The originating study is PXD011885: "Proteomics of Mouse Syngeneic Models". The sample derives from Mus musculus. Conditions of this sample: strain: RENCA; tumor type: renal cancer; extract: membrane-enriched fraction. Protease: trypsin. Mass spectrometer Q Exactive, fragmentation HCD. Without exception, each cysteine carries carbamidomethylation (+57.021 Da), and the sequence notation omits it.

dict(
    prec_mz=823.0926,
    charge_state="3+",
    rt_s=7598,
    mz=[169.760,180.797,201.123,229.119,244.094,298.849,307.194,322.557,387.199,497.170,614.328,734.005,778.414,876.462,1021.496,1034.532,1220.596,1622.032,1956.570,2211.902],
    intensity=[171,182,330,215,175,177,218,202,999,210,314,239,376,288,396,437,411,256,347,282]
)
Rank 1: EGHIEIVQDLLDAGTYVNIPDR
Certainty: 0.90
Formula: C108H171N29O37 | Theoretical neutral mass: 2466.2391 Da | Mass error: +6.8 ppm | Explained intensity: 63% | Bonds covered: 7 of 21 | Neutral mass: 2466.256 Da
Fragment annotation:
int. DL-CO	201.123
int. DL	229.119
int. QD	244.094
y3	387.199
y5	614.328
b7	778.414
y7	876.462
b9	1021.496
y9	1034.532
y11	1220.596